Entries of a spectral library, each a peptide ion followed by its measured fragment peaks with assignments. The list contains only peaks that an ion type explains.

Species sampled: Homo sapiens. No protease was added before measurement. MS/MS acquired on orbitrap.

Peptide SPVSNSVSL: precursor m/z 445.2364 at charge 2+
72.0818 71 Imm-V
86.0971 71 Imm-L/I
132.1022 71 y1
157.0981 6 a2
185.0927 10 b2
201.1233 10 y2-H2O
219.1346 100 y2
266.1518 7 b3-H2O
284.1611 15 b3
353.1821 4 b4-H2O
371.1973 7 b4
398.2043 5 PVSN internal
467.2249 9 b5-H2O
485.2426 8 b5
554.2587 34 b6-H2O
572.2677 40 b6
653.3274 6 b7-H2O
654.3141 4 b7-NH3
671.3328 4 b7
740.3586 5 b8-H2O
Chance of being right: 99%

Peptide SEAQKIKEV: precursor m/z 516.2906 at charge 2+
72.0815 26 Imm-V
84.0453 6 Imm-E-H2O
84.0816 17 Imm-K-NH3
86.0971 12 Imm-L/I
101.0718 7 Imm-Q
102.0557 10 Imm-E
118.0869 17 y1
189.0872 84 a2
200.1036 14 AQ internal
217.0823 93 b2
229.1191 43 y2-H2O
242.1874 7 KI internal
247.1301 5 y2
257.1615 4 QK internal
288.1200 13 b3
328.1993 7 AQK internal
364.2224 4 y6-NH3++
375.2245 20 y3
416.1782 8 b4
441.2823 18 AQKI internal
488.3088 9 y4
499.3265 6 KIKE internal
507.7774 4 precursor-NH3++
544.2749 9 b5
639.3453 5 b6-H2O
657.3589 29 b6
727.4408 9 y6-NH3
744.4572 7 y6
785.4504 4 b7
815.4999 72 y7
886.4980 7 a8
896.4901 12 b8-H2O
914.4961 50 b8
944.5402 9 y8
1031.5803 100 precursor
Chance of being right: 99%

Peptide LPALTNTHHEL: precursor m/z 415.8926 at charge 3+
86.0972 100 Imm-L/I
87.0566 3 Imm-N
102.0557 8 Imm-E
110.0719 23 Imm-H
132.1023 7 y1
141.1028 22 PA-CO internal
157.1338 18 AL-CO internal
169.0976 33 PA internal
183.1499 9 a2
185.1291 10 AL internal
187.1444 12 LT-CO internal
197.1290 4 LT-H2O internal
211.1440 5 b2
215.1401 12 LT internal
243.1346 11 y2-H2O
249.0980 3 HE-H2O internal
267.1098 5 HE internal
275.1255 5 HH internal
282.1819 9 b3
286.1766 5 ALT internal
398.2036 15 y3
509.7575 5 y9-NH3++
535.2642 7 y4
636.3113 5 y5
750.3523 13 y6
833.3964 16 y7-H2O
851.4005 44 y7
964.4883 26 y8
1035.5233 29 y9
1114.5685 15 b10
1132.5757 83 y10
Chance of being right: 99%

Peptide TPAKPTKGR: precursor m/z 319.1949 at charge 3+
70.0659 27 Imm-P
74.0607 32 a1
84.0817 3 Imm-K-NH3
141.1020 3 PA-CO internal
169.0968 3 PA internal
171.1133 4 a2
199.1077 1 b2
200.1394 5 AK internal
232.1403 4 y2
360.2358 3 y3
461.2832 2 y4
540.3242 3 y5-H2O
558.3364 71 y5
686.4266 13 y6
757.4743 20 y7
836.5091 7 y8-H2O
854.5245 100 y8
Chance of being right: 99%